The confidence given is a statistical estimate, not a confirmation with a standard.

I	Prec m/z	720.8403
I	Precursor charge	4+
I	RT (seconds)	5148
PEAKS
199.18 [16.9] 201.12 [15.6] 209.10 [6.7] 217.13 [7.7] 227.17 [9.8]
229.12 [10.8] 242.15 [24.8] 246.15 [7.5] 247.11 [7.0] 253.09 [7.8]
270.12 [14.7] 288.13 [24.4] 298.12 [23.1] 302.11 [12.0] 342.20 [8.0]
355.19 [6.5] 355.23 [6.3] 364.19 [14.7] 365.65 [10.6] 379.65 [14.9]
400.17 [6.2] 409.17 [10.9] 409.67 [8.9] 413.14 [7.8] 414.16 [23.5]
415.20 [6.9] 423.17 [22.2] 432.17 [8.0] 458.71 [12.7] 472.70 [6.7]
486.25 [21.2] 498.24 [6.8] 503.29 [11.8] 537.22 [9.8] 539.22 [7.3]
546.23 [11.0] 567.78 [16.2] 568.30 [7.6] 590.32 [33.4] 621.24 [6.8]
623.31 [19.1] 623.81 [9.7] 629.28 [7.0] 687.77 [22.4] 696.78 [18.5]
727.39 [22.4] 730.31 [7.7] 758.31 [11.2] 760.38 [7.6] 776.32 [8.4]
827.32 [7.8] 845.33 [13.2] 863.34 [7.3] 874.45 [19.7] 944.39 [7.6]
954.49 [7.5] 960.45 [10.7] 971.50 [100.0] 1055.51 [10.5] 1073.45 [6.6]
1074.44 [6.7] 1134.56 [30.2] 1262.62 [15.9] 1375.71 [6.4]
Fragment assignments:
ion	m/z
y4+	503.29
y5+ +S	590.32
y6+ +H	727.39
y6++	364.19
y7+ +F	874.45
y8+ +P	971.50
y8++	486.25
y9+ +Y	1134.56
y9++	567.78
y10+ +Q	1262.62
y11+ +L	1375.71
b6+	776.32
b7+ +S	863.34
b7++	432.17
b9++ +VE	546.23
b11++ +WD	696.78
y6-H2O++	355.19
y8-NH3+	954.49
y10-NH3++	623.31
b2-H2O+	298.12
b5-H2O+	621.24
b6-H2O+	758.31
b6-H2O++	379.65
b7-H2O+	845.33
b7-H2O++	423.17
b8-H2O+	944.39
b8-H2O++	472.70
b9-H2O+	1073.45
b9-H2O++	537.22
b11-H2O++	687.77
a2+	288.13
internal LL-CO	199.18
internal SL	201.12
internal AH	209.10
internal LL	227.17
internal VE	229.12
internal LQ	242.15
internal HD	253.09
internal WD	302.11
internal DLL	342.20
internal LLQ	355.23
internal VEW	415.20
Match: EWAHDHSVEWDLLQYPFHSSLQR
P(correct): 99%
Formula: C132H182N36O38
Monoisotopic mass: 2879.3416 Da
Mass error: -3.3 ppm
Explained intensity: 76%
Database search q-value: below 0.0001
Species: Nitrospira moscoviensis
Residues the ladder does not order: E1-H6, V8-E9, W10-D11, S20-R23

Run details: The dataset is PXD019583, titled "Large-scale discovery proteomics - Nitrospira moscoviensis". Organism(s): Nitrospira moscoviensis. Recorded for this sample: run type: fraction series; strain: M-1; genome: NZ_CP011801.1; material: cells; medium: NOB mineral salts medium with nitrite; setting: membrane bioreactor, steady state; extract: soluble protein fraction, high pH reversed-phase fractionated; fraction: high pH fraction 6. Proteins were cut into peptides with trypsin. Spectra from Q Exactive.